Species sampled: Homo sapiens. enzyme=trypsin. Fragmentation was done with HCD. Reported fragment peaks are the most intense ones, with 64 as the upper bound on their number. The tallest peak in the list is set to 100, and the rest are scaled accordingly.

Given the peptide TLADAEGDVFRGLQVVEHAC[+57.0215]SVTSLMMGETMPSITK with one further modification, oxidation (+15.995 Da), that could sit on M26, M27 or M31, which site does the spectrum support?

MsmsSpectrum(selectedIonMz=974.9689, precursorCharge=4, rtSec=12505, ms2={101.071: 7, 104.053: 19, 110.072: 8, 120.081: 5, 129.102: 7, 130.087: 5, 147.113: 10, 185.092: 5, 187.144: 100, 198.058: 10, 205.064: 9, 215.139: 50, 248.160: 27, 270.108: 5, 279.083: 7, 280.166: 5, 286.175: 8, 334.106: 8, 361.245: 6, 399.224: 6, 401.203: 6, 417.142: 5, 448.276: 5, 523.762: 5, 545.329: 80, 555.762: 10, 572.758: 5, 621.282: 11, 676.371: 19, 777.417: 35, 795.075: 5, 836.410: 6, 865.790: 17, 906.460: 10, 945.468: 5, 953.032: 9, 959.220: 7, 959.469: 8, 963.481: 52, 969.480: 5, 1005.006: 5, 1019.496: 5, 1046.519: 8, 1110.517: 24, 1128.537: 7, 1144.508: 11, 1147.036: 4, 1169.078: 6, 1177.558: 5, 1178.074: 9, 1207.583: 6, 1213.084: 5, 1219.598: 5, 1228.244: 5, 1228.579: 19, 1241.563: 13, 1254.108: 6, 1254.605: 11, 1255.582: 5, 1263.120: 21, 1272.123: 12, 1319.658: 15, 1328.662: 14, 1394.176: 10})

It sits on M27: TLADAEGDVFRGLQVVEHAC[+57.0215]SVTSLMM[+15.9949]GETMPSITK. Putting the modification on M27 matches y10²⁺ at 555.762, y10 at 1110.517 and b26²⁺ at 1394.176; putting it on M26 does not. Looking at y6 at 676.371, y7 at 777.417 and y9 at 963.481, the match is with M27, not with M31.

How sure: 99%
Annotated peaks:
147.113  y1
248.160  y2
361.245  y3
448.276  y4
545.329  y5
676.371  y6
777.417  y7
906.460  y8
963.481  y9
1110.517  y10
555.762  y10²⁺
1241.563  y11
621.282  y11²⁺
1228.244  y34³⁺
215.139  b2
286.175  b3
401.203  b4
1005.006  b19²⁺
1128.537  b21²⁺
1178.074  b22²⁺
1272.123  b24²⁺
1328.662  b25²⁺
1394.176  b26²⁺
129.102  y1-H2O
130.087  y1-NH3
945.468  y9-H2O
1046.519  y10-CH4SO
523.762  y10-CH4SO²⁺
1177.558  y11-CH4SO
1169.078  b22-H2O²⁺
1219.598  b23-H2O²⁺
1319.658  b25-H2O²⁺
187.144  a2
185.092  int PS
205.064  int M[+15.9949]G
279.083  int MM[+15.9949]
334.106  int M[+15.9949]GE
399.224  int PSIT
101.071  Imm-Q
104.053  Imm-M
110.072  Imm-H
120.081  Imm-F
1228.579  y34³⁺ M+1